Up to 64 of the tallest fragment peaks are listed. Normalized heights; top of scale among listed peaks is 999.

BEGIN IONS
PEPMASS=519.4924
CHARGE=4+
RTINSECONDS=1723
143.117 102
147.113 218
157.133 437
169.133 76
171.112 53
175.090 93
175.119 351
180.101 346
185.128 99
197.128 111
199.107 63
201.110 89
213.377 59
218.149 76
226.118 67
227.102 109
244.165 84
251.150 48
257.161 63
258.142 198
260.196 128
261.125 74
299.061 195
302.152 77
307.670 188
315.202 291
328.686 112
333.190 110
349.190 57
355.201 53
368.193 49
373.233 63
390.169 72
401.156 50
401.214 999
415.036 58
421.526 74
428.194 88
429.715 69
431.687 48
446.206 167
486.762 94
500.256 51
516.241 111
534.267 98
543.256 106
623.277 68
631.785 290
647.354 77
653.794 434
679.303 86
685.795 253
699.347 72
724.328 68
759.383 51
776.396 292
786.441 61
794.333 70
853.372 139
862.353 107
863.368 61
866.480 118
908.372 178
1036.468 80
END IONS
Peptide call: AMKDPVGNPEKNDYDPER (99%)
Chemical formula: C87H135N25O32S | Precursor mass error: -1.0 ppm | Explained intensity: 34% | Bonds covered: 11 of 17 | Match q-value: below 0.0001 | Observed mass: 2073.940 Da
Assignments: y1 = 175.119 | y3 = 401.214 | y3(2+) = 201.110 | y4 = 516.241 | y5 = 679.303 | y6 = 794.333 | y7 = 908.372 | y8 = 1036.468 | y10(2+) = 631.785 | y10(3+) = 421.526 | b4 = 446.206 | b5 = 543.256 | b7 = 699.347 | y10-NH3(2+) = 623.277 | b4-H2O = 428.194 | a2 = 175.090 | internal PVGN = 368.193

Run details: organism=Maribacter sp. MAR_2009_72. Experimental condition: strain: MAR_2009_72 (DSM 29384); material: cells; medium: HaHa_100V with 0.3 g/L casamino acids; treatment: galactose; dose: 2 g/L; time: harvest at OD600 0.25. Digestion was done with trypsin. Instrument and fragmentation method: Q Exactive HF, HCD.